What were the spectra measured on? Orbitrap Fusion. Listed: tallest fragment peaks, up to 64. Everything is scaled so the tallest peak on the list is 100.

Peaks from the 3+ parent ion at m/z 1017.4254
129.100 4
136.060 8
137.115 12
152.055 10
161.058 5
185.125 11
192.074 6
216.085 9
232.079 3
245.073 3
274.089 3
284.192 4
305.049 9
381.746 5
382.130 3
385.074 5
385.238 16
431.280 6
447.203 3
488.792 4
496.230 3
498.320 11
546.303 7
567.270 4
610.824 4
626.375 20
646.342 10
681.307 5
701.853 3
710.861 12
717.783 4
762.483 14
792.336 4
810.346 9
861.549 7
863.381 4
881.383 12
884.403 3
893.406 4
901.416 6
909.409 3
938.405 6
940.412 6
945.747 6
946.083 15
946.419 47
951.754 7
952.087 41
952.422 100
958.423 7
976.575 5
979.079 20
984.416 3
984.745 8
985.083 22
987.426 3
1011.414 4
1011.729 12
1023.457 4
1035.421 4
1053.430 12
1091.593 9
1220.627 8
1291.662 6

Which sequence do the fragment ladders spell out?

Taking the precursor at m/z 1017.4254 with its charge of 3+, we get a neutral mass of 3049.254 Da.

The y ions, taken from the C-terminus, build up from water plus a proton (19.018):
y1 185.125: +166.107 = R(+10.01)
y2 284.192: +99.067 = V
y3 385.238: +101.046 = T
y4 498.320: +113.082 = L/I
y5 626.375: +128.055 = Q
y6 762.483: +136.108 = K(+8.01)
y7 861.549: +99.066 = V
y8 976.575: +115.026 = D
y9 1091.593: +115.018 = D
y10 1220.627: +129.034 = E
y11 1291.662: +71.035 = A
The last y ion falls 1758.60 short of MH+, which corresponds to a stretch of undetermined residues

b series, N-terminal residue first, counted from a proton (1.007):
b 496.230: +495.223 = a stretch of undetermined residues
b 567.270: +71.040 = A
b 681.307: +114.037 = N
b 810.346: +129.039 = E
b 881.383: +71.037 = A
b 938.405: +57.022 = G
b 1053.430: +115.025 = D

Between the cleavages of b 1053.430 and y 1291.662, by the precursor mass: 706.18 = a stretch of undetermined residues

Together the steps give <495.223>ANEAGD<706.18>AEDDVK(+8)QLTVR(+10), with each open stretch written as its mass. Any L could be I.

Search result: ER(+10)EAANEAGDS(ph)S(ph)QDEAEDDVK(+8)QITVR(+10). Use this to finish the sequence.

The gap of 495.223 is ER(+10)EA, calculated 495.232.
The gap of 706.18 is S(ph)S(ph)QDE, calculated 706.125.
Whole peptide: calculated 3049.255 Da, measured 3049.254.

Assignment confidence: almost certain
Annotation:
  185.13 y1
  284.19 y2
  381.75 y6^2
  385.24 y3
  431.28 y7^2
  488.79 y8^2
  496.23 b4
  498.32 y4
  546.30 y9^2
  567.27 b5
  610.82 y10^2
  626.38 y5
  646.34 y11^2
  681.31 b6
  701.85 y12-H2O^2
  710.86 y12^2
  762.48 y6
  792.34 b7-H2O
  810.35 b7
  861.55 y7
  863.38 b8-H2O
  881.38 b8
  938.41 b9
  976.58 y8
  984.75 precursor-H3PO4^3
  985.08 precursor-H3PO4^3+i
  1011.41 precursor-H2O^3
  1011.73 precursor-NH3^3
  1035.42 b10-H2O
  1053.43 b10
  1091.59 y9
  1220.63 y10
  1291.66 y11